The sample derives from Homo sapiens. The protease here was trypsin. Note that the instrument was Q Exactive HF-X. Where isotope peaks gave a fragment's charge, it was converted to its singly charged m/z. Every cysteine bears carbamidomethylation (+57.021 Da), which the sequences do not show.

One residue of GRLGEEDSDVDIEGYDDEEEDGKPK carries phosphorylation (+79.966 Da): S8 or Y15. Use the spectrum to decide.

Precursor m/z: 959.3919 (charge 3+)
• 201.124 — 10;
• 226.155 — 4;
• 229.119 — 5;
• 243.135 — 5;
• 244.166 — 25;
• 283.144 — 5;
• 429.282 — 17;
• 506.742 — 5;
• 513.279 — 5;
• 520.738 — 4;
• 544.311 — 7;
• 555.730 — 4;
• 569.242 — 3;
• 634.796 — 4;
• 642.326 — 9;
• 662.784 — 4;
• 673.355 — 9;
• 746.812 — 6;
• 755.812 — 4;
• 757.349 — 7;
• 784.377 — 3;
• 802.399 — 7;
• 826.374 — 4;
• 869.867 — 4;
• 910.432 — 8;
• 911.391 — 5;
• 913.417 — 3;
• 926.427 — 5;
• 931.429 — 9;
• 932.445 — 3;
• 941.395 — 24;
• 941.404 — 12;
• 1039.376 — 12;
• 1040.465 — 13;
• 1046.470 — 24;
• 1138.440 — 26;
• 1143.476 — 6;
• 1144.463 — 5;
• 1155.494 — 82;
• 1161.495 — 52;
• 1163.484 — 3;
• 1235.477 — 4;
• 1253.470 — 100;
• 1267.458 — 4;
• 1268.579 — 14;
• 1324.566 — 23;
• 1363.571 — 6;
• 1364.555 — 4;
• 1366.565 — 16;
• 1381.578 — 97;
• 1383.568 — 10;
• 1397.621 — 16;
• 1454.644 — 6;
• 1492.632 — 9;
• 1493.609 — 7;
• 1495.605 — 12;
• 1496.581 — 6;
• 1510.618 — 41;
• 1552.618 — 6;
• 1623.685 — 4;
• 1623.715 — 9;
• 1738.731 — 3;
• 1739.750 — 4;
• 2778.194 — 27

Result: site S8, GRLGEEDS(+79.97)DVDIEGYDDEEEDGKPK. Take b11 at 1253.470, y12 at 1381.578 and y13 at 1510.618: this evidence fits S8 and not Y15.

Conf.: 99%
Annotation:
- 244.166: y2
- 429.282: y4
- 544.311: y5
- 673.355: y6
- 802.399: y7
- 931.429: y8
- 1046.470: y9
- 1161.495: y10
- 1324.566: y11
- 662.784: y11^2
- 1381.578: y12
- 1510.618: y13
- 755.812: y13^2
- 1623.715: y14
- 1738.731: y15
- 869.867: y15^2
- 513.279: b5
- 642.326: b6
- 757.349: b7
- 1039.376: b9
- 1138.440: b10
- 1253.470: b11
- 1366.565: b12
- 1495.605: b13
- 1552.618: b14
- 226.155: y2-H2O
- 784.377: y7-H2O
- 913.417: y8-H2O
- 1143.476: y10-H2O
- 1144.463: y10-NH3
- 1363.571: y12-H2O
- 1364.555: y12-NH3
- 1492.632: y13-H2O
- 1493.609: y13-NH3
- 746.812: y13-H2O^2
- 826.374: b8-H3PO4
- 941.395: b9-H3PO4
- 1040.465: b10-H3PO4
- 520.738: b10-H3PO4^2
- 1155.494: b11-H3PO4
- 1235.477: b11-H2O
- 1268.579: b12-H3PO4
- 634.796: b12-H3PO4^2
- 1397.621: b13-H3PO4
- 1454.644: b14-H3PO4
- 201.124: int(DI-CO)
- 229.119: int(DI)
- 243.135: int(IE)